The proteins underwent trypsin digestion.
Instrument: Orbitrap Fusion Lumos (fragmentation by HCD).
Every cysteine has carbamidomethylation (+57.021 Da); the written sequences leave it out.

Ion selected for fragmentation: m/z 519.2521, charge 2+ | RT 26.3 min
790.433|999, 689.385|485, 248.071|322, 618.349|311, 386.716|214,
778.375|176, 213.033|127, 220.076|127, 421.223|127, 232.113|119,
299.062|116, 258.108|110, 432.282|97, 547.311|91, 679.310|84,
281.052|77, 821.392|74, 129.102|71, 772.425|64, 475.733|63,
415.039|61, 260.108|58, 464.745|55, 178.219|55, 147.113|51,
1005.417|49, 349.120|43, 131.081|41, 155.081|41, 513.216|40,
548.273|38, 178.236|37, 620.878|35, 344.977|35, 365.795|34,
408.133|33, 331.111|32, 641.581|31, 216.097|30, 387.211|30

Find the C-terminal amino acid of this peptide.
Lysine, symbol K.

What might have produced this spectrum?
SCTAADATLK (secure, 99%)

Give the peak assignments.
y8 (790.433); y7 (689.385); b2 (248.071); y6 (618.349); y8-H2O++ (386.716); a2 (220.076); int AAD (258.108); y4 (432.282); y5 (547.311); y1-H2O (129.102); y8-H2O (772.425); y9++ (475.733); y1 (147.113); b3 (349.120); b3-H2O (331.111); y8-NH3++ (387.211)

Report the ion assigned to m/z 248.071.
At m/z 248.071 the ion is b2, which denotes the first 2 residues (SC), charge 1+.

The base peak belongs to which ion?
mz=790.433; ion=y8; description=the last 8 residues (TAADATLK), charge 1+